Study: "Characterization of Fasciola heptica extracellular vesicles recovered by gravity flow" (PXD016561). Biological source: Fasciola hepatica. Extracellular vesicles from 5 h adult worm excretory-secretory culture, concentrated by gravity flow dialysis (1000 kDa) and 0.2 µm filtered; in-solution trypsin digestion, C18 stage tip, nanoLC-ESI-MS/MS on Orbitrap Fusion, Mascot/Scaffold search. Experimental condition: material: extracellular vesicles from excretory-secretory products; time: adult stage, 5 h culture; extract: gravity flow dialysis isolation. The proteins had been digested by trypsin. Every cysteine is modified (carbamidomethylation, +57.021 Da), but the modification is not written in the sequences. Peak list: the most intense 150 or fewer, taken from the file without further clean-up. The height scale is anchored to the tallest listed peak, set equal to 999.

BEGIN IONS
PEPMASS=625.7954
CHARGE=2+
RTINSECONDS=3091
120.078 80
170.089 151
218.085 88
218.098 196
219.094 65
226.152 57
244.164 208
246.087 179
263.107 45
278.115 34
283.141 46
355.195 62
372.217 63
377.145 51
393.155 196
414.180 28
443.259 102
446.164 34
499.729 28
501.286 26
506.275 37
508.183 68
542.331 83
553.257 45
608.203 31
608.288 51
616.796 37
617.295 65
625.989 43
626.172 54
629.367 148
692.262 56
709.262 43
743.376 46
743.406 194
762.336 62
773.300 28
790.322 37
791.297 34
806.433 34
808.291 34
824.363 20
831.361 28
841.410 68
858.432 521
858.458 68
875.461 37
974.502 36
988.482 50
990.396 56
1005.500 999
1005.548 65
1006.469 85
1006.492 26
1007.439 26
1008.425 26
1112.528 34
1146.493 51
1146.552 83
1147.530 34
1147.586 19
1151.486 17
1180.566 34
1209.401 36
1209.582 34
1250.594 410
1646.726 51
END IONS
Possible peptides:
1) NMFDNSVAQPK: confident
Error: +0.1 ppm
Explained intensity: 59%
Bond coverage: 8 of 10
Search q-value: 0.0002
Protein: Calpain-B (D915_000674, A0A4E0RJT9)
Species: Fasciola hepatica
Observed mass: 1249.576 Da
Order taken from the database: N1-M2, P10-K11
Matched peaks:
244.164: y2
372.217: y3
443.259: y4
542.331: y5
629.367: y6
743.406: y7
858.432: y8
1005.500: y9
246.087: b2
393.155: b3
508.183: b4
709.262: b6
1007.439: b9
355.195: y3-NH3
841.410: y8-NH3
988.482: y9-NH3
790.322: b7-H2O
791.297: b7-NH3
990.396: b9-NH3
218.098: a2
616.796: precursor-H2O++
377.145: int(FDN)
120.078: F immonium